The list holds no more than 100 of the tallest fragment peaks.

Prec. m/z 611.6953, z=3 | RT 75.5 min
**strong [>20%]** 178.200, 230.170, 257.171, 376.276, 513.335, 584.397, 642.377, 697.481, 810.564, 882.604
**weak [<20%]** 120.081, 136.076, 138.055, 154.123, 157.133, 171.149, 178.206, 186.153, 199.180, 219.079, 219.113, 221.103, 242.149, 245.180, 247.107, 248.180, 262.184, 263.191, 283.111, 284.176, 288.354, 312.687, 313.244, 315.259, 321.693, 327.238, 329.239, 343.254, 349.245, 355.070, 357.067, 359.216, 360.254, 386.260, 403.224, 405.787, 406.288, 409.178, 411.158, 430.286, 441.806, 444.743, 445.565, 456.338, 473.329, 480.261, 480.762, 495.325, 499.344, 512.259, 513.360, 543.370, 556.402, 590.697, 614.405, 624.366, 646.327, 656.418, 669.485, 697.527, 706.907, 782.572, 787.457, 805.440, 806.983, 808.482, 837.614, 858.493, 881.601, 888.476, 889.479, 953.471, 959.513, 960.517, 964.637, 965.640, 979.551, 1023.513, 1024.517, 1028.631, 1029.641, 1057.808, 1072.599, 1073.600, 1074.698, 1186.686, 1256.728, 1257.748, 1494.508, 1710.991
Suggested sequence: (+229.16)-ILGALIAM(+15.99)YEHK(+229.16)
Estimated confidence: 99%
Elemental formula: C79[13C]8H143N17[15N]2O21S
Mass error: +0.3 ppm
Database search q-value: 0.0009
Source protein: Glucose-6-phosphate isomerase (Gpi, P06745)
Location: 486-497
Taxon: Mus musculus
Precursor neutral mass: 1832.064 Da
Specificity: one end was not made by the enzyme
Identified fragments: 136.076 immonium Y, 219.079 int(AM(+15.99)), 230.170 cleaved tag, 242.149 int(LGA), 257.171 y2++, 312.687 y3-H2O++, 315.259 a1, 321.693 y3++, 343.254 b1, 376.276 y1, 403.224 y4++, 456.338 b2, 480.261 y6-CH4SO++, 480.762 y6-CH4SO++ isotope, 495.325 y2-H2O, 512.259 y6++, 513.335 y2, 513.360 b3, 556.402 a4, 584.397 b4, 624.366 y3-H2O, 642.377 y3, 669.485 a5, 697.481 b5, 782.572 a6, 805.440 y4, 810.564 b6, 881.601 b7, 888.476 y5-CH4SO, 889.479 y5-CH4SO isotope, 959.513 y6-CH4SO, 964.637 b8-CH4SO, 965.640 b8-CH4SO isotope, 1023.513 y6, 1024.517 y6 isotope, 1028.631 b8, 1072.599 y7-CH4SO, 1073.600 y7-CH4SO isotope, 1256.728 y9-CH4SO

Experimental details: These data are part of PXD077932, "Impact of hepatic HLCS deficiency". Sampled organism(s): Mus musculus. Liver lysed in 8 M urea/TEAB, digested with LysC and trypsin, TMT 10-plex labelled, basic pH reverse-phase fractionation into 24 fractions, each run 2 h on Easy nLC 1200 with Orbitrap Fusion Lumos, HCD MS2. Sample conditions: run type: fraction series; material: liver; genotype: Hlcs floxed; time: 24 h fasted; tmt mix: eGFP-injected control and iCre-injected Hlcs liver knockout; fraction: 23. Proteolysis was carried out with trypsin. Setup: Orbitrap Fusion Lumos, HCD.